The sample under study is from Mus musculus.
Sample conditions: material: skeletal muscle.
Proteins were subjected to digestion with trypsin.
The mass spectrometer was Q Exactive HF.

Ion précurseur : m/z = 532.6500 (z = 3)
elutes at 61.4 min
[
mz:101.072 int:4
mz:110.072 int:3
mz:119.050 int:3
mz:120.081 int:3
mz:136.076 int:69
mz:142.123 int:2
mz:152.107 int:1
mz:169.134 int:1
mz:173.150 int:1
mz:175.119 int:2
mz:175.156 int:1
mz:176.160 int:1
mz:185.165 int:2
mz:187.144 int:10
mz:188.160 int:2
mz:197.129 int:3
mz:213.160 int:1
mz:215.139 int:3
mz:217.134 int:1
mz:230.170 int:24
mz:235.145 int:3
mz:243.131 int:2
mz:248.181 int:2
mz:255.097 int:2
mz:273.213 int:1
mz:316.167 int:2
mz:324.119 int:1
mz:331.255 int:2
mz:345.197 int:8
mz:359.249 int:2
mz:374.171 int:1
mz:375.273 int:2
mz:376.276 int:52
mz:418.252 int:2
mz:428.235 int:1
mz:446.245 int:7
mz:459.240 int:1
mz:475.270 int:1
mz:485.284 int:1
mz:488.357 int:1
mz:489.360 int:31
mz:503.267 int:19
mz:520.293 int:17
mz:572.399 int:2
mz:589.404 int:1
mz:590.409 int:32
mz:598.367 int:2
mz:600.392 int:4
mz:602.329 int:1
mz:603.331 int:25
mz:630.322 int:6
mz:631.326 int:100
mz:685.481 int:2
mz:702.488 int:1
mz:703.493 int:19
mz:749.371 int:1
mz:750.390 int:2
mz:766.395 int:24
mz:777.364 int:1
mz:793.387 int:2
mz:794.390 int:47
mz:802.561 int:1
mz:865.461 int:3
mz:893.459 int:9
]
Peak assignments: 376.276: y1 +K[TMT6plex] | 489.360: y2 +L | 590.409: y3 +T | 703.493: y4 +L | 802.561: y5 +V | 345.197: b1 +[TMT6plex]-D | 446.245: b2 +T | 503.267: b3 +G | 631.326: b4 +Q | 794.390: b5 +Y | 893.459: b6 +V | 359.249: y1-NH3 | 572.399: y3-H2O | 685.481: y4-H2O | 428.235: b2-H2O | 777.364: b5-NH3 | 418.252: a2 | 475.270: a3 | 603.331: a4 | 766.395: a5 | 865.461: a6 | 185.165: int(VL-CO) | 187.144: int(LT-CO) | 197.129: int(LT-H2O) | 213.160: int(VL) | 215.139: int(LT) | 101.072: imm. Q | 136.076: imm. Y | 230.170: intact tag
Suggested sequence: [TMT6plex]-DTGQYVLTLK[TMT6plex]
Assignment confidence: 90%
Modified residues: a TMT 6/10/11-plex tag on the N-terminus and a TMT 6/10/11-plex tag on K10
Calculated monoisotopic mass: 1594.9336 Da
Mass error: -3.4 ppm
Matched intensity: 86%
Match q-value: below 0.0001
Protein: Titin (Ttn, A2ASS6)
Organism: Mus musculus
Measured neutral mass: 1594.928 Da